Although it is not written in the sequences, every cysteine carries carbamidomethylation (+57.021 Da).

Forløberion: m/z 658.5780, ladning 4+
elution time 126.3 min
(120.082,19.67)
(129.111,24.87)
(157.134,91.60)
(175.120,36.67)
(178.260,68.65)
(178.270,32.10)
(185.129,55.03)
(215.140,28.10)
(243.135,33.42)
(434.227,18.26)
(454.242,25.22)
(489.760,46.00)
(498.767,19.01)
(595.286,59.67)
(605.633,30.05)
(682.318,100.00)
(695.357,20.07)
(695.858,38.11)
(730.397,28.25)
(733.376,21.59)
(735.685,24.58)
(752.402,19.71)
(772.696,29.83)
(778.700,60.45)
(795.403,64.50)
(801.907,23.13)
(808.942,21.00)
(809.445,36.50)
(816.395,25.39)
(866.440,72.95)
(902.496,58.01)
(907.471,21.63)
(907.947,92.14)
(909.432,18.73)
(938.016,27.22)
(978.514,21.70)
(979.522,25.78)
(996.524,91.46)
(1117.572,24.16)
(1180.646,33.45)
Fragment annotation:
ion	m/z
y1 +R	175.120
y8^2	434.227
y14^2	733.376
y15^2 +H	801.907
y17^2 +PD	907.947
y17^3	605.633
y20^3 +ENF	735.685
y21^3 +E	778.700
y22^3 +I	816.395
b2 +AL	185.129
y13-H2O^2	695.858
a2	157.134
imm. F	120.082
Top hit: ALIEENFPDHGILGEEHGNVGLDR
Conf.: 0.90
Other contenders: none
Formula: C114H175N33O39; Monoisotopic mass: 2630.2725 Da; Backbone bonds with an ion: 8 of 23; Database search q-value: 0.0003; Residues whose order the peaks leave open: A1-L2, E5-F7, P8-D9, G11-E16, H17-D23

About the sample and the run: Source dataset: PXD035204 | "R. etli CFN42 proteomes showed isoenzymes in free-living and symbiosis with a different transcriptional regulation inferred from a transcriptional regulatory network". The sample material stems from Rhizobium etli CFN 42. Sample details: strain: CFN42; material: bacteroids from root nodules; setting: symbiosis with Phaseolus vulgaris; time: 18 days post-inoculation. Digested with trypsin. Fragment spectra were generated by HCD and measured on LTQ.